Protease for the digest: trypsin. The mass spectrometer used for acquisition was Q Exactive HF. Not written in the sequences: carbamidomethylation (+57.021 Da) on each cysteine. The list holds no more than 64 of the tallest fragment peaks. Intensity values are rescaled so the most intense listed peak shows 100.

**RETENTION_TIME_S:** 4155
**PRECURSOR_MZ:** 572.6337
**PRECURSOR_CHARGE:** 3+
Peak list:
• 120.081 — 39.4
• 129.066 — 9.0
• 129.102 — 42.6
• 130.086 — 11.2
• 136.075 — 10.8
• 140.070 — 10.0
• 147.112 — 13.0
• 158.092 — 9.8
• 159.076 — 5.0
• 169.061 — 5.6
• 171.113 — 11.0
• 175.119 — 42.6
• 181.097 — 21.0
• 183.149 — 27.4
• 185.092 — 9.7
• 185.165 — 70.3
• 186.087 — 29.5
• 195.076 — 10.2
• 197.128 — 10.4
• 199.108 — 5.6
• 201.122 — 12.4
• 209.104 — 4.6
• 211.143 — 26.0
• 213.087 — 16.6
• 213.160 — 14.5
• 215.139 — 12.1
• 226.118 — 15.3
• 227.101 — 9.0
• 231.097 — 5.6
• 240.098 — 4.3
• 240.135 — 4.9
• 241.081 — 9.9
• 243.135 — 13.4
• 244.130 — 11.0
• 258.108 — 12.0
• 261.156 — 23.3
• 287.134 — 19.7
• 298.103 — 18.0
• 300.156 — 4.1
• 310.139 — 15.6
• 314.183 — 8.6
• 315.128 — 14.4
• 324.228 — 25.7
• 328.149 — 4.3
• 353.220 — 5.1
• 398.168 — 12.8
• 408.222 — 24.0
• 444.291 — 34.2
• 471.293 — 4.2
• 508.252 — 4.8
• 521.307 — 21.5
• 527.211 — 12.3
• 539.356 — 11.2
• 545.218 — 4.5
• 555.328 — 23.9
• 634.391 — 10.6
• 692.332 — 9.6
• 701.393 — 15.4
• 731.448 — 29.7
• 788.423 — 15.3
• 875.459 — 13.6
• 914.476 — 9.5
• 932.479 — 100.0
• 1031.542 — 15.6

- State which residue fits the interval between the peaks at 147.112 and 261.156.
  Gap: 114.044 | Match: asparagine (N) | Residue mass: 114.043

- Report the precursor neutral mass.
  1714.879 Da = 3 × (m/z − 1.00728).

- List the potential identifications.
  ETGQEIPTEPILFNK [0.99]

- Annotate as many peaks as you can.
  147.112 -> y1, 261.156 -> y2, 408.222 -> y3, 521.307 -> y4, 634.391 -> y5, 731.448 -> y6, 231.097 -> b2, 545.218 -> b5, 129.102 -> y1-H2O, 130.086 -> y1-NH3, 244.130 -> y2-NH3, 213.087 -> b2-H2O, 398.168 -> b4-H2O, 527.211 -> b5-H2O, 287.134 -> internal TGQ, 310.139 -> internal PTE-H2O, 315.128 -> internal GQE, 324.228 -> internal PIL, 328.149 -> internal PTE, 471.293 -> internal PILF, 120.081 -> imm F